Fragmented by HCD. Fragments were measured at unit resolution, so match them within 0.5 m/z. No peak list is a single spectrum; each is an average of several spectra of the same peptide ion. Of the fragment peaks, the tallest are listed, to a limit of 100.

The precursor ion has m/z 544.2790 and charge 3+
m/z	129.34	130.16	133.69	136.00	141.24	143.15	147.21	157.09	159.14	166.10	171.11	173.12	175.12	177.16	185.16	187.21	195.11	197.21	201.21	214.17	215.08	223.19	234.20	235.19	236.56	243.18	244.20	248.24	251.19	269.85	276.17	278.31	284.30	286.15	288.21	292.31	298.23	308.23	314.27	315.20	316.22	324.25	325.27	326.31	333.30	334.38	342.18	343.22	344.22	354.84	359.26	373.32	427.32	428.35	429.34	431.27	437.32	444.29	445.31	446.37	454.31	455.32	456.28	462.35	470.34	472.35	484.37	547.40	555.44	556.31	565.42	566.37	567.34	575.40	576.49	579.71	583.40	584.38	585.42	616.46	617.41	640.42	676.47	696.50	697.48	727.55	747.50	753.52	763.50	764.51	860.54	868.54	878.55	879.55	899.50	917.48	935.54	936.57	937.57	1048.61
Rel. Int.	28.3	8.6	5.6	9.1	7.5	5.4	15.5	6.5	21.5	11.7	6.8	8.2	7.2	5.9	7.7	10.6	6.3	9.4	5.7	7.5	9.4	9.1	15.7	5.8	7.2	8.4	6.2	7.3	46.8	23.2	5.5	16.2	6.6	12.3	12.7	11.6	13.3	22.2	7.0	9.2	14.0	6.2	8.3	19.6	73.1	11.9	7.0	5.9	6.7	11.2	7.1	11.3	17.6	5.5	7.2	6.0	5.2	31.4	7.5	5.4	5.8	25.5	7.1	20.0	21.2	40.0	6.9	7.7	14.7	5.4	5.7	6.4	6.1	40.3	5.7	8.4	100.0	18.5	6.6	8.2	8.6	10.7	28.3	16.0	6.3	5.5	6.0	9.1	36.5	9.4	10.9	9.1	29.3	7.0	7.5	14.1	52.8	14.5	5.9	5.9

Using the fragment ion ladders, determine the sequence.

The precursor m/z of 544.2790 at charge 3+ translates to a neutral mass of 1629.815 Da.

y ions read from the C-terminal end; the starting point is water plus a proton (19.018):
y1 147.21: +128.19 = K/Q
y2 333.30: +186.09 = W
y3 462.35: +129.05 = E
y4 575.40: +113.05 = L/I
y5 676.47: +101.07 = T
y6 763.50: +87.03 = S
y7 878.55: +115.05 = D
y8 935.54: +56.99 = G
y9 1048.61: +113.07 = L/I
Subtract the last y ion from the whole peptide (MH+): 582.21 = an unresolved gap

In the b series, reading runs from the N-terminus and begins at a proton (1.007):
b2 251.19: +250.18 = tentatively C + F, or C + M(+15.99), or H + L/I, or S + Y, order unknown
b3 308.23: +57.04 = G
b4 455.32: +147.09 = F
b5 583.40: +128.08 = K/Q
b6 696.50: +113.10 = L/I
b7 753.52: +57.02 = G
b8 868.54: +115.02 = D

Combined: [250.18 Da]GF(K/Q)LGDSTLEW(K/Q). These steps give only the mass of each gap. Each L may be isoleucine.

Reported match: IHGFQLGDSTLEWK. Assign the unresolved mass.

Gap 250.18 -> IH (250.143)
Peptide mass: 1629.815 Da (calculated).

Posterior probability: 99%
Explained peaks:
147.21  y1
159.14  immonium W
251.19  b2
288.21  y4^2+
292.31  b5^2+
308.23  b3
316.22  y2-NH3
333.30  y2
427.32  a4
437.32  b4-H2O
444.29  y3-H2O
455.32  b4
456.28  b4 iso1
462.35  y3
555.44  a5
565.42  b5-H2O
566.37  b5-NH3
575.40  y4
576.49  y4 iso1
583.40  b5
584.38  b5 iso1
676.47  y5
696.50  b6
697.48  b6 iso1
753.52  b7
763.50  y6
764.51  y6 iso1
860.54  y7-H2O
868.54  b8
878.55  y7
879.55  y7 iso1
935.54  y8
936.57  y8 iso1
1048.61  y9